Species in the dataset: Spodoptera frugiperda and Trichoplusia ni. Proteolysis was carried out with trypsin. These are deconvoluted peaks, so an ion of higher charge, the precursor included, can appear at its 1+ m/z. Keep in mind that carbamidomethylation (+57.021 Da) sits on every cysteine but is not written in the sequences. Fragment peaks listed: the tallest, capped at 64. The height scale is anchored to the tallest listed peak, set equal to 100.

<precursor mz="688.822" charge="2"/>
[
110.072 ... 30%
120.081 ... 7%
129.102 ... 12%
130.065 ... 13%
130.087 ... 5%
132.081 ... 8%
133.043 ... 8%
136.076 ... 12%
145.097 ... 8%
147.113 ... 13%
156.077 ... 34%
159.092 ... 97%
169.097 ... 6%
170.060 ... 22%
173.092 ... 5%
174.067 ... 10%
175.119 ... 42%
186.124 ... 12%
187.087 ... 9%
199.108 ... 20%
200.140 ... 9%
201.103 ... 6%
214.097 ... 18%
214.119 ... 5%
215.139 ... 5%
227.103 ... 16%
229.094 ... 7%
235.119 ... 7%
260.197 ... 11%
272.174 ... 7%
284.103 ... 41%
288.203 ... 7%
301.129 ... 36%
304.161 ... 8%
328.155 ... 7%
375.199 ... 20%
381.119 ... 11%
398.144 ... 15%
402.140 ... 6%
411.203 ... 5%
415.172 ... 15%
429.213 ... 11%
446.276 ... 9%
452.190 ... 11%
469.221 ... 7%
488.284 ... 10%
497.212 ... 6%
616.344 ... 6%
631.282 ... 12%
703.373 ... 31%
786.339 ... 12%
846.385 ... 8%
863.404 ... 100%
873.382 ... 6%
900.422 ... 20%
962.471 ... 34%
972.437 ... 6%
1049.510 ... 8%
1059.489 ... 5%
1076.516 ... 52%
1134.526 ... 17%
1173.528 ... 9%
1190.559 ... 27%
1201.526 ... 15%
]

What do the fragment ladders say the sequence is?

The precursor appears at m/z 688.822 with charge 2+; its neutral mass is 1375.629 Da.

The y ladder begins at 19.018 (water plus a proton) and is read from the C-terminus:
y1 175.119: +156.101 = R
y2 304.161: +129.042 = E
y3 375.199: +71.038 = A
y4 488.284: +113.085 = L/I
y5 616.344: +128.060 = Q
y6 703.373: +87.029 = S
y7 863.404: +160.031 = C(+57.02)
y8 962.471: +99.067 = V
y9 1076.516: +114.045 = N
y10 1190.559: +114.043 = N
Beyond the last y ion, up to the whole peptide (MH+): 186.08 = W

The b-ion series, read from the N-terminus, with a start of 1.007 (one proton):
b2 301.129: +300.122 = perhaps H + Y, or N + W (order unknown)
b3 415.172: +114.043 = N

Match = WNNVCSQLAER, mass (calc.) = 1375.630 Da. Telling L from I takes more than these masses.

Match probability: 99%
Assignments: 175.119 = y1 +R, 304.161 = y2 +E, 375.199 = y3 +A, 488.284 = y4 +L, 616.344 = y5 +Q, 703.373 = y6 +S, 863.404 = y7 +C, 962.471 = y8 +V, 1076.516 = y9 +N, 1190.559 = y10 +N, 301.129 = b2 +WN, 415.172 = b3 +N, 846.385 = y7-NH3, 1059.489 = y9-NH3, 1173.528 = y10-NH3, 284.103 = b2-NH3, 398.144 = b3-NH3, 497.212 = b4-NH3, 186.124 = internal NV-CO, 214.119 = internal NV, 229.094 = internal NN, 133.043 = Imm-C(cam), 159.092 = Imm-W